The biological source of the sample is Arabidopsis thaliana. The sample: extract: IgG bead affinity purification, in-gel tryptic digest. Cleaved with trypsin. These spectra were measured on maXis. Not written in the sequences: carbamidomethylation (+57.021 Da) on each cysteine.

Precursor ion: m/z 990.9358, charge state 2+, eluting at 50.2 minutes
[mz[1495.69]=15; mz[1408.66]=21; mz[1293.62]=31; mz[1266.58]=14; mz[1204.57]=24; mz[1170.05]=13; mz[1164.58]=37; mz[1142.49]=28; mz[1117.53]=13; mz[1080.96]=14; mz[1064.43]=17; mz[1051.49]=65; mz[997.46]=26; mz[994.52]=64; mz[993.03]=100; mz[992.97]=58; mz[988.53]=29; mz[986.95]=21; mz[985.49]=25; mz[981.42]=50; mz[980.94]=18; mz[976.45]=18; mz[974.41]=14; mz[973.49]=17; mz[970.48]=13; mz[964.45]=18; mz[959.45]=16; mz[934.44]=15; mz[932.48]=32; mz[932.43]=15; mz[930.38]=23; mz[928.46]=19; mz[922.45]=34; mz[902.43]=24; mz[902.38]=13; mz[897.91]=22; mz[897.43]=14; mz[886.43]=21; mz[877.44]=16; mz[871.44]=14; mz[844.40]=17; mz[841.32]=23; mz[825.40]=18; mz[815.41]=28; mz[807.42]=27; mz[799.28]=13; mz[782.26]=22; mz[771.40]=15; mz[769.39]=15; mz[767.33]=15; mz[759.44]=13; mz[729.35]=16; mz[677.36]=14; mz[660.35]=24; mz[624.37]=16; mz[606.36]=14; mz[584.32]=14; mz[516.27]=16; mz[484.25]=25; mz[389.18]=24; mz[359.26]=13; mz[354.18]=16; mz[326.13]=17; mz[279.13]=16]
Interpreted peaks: 359.26 y3, 660.35 y6, 807.42 y7, 922.45 y8, 1051.49 y9, 1164.58 y10, 1293.62 y11, 1408.66 y12, 1495.69 y13, 897.91 y16²⁺, 930.38 b9, 799.28 b8-H2O, 902.38 a9
ID: EGNANSDEIEDFGEDIVK
Probability correct: 99%
PTMs: none
Precursor mass error: -1.3 ppm
Intensity explained: 23%
Precursor neutral mass: 1979.857 Da